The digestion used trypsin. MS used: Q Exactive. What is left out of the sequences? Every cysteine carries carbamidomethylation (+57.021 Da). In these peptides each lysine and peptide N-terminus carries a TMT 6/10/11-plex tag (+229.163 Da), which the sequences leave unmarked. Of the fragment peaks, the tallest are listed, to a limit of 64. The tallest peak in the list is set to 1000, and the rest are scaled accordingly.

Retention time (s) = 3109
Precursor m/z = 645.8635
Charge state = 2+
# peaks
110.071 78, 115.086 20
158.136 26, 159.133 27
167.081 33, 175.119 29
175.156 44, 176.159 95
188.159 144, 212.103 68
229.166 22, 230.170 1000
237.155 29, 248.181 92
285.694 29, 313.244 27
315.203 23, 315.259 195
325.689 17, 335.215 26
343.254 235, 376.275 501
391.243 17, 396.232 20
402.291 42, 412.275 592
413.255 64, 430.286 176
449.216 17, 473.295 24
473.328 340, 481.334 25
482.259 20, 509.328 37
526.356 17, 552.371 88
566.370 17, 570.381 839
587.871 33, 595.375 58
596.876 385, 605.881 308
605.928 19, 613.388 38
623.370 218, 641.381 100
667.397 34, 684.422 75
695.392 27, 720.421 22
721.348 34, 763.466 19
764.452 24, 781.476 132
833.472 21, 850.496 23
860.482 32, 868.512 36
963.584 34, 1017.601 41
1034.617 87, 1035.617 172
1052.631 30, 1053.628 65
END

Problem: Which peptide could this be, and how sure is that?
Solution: LS(+79.97)PNPPK (high, 99%)

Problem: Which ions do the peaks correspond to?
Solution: internal-PN at 212.103; whole tag at 230.170; a1+ at 315.259; b1+ at 343.254; y1+ at 376.275; y5++ at 391.243; b2-H3PO4+ at 412.275; y2+ at 473.328; a2+ at 482.259; b3-H3PO4+ at 509.328; y3-H2O+ at 552.371; y3+ at 570.381; parent-H3PO4++ at 596.876; b4-H3PO4+ at 623.370; y4-NH3+ at 667.397; y4+ at 684.422; b5-H3PO4+ at 720.421; b4+ at 721.348; y5-NH3+ at 764.452; y5+ at 781.476; y6-H3PO4+ at 850.496

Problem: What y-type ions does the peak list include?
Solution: y1, y2, y3, y4 and y5.

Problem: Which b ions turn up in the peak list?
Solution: b1 and b4.